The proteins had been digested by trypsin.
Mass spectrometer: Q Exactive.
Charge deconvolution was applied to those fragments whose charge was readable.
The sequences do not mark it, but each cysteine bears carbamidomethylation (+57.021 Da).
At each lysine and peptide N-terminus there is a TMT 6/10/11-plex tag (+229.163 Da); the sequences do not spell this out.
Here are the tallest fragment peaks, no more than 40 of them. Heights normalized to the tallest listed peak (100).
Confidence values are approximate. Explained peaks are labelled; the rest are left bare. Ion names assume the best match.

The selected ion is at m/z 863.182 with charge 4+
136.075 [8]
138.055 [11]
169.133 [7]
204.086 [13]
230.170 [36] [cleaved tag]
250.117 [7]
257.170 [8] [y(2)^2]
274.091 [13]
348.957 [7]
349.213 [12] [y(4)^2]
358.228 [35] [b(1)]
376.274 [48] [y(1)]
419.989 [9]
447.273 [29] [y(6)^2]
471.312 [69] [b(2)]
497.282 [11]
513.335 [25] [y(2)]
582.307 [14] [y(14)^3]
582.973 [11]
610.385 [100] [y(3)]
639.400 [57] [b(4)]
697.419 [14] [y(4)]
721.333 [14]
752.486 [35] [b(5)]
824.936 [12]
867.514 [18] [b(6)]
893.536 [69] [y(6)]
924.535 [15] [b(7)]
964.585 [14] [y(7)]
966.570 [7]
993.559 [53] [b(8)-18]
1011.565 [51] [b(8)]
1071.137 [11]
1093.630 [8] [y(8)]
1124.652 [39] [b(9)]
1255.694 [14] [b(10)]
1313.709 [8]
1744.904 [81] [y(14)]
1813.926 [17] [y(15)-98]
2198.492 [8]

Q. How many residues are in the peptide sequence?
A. Number of residues: 28.

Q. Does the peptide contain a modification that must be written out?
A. Yes, it has phosphorylation on S14.

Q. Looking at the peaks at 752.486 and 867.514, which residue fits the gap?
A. Here the gap is 115.028, a match for aspartate (D) with its residue mass of 115.027.

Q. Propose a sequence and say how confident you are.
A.
1. QLPALDGSLMGPES[Phospho]PPAQEEEAPVSPHK (almost certain, 99%)

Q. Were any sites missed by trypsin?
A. Missed cleavages: none.

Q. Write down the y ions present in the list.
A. y1, y2, y3, y4, y6, y7, y8 and y14.

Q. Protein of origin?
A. Protein KRI1 homolog (KRI1, Q8N9T8), residues 615 to 642.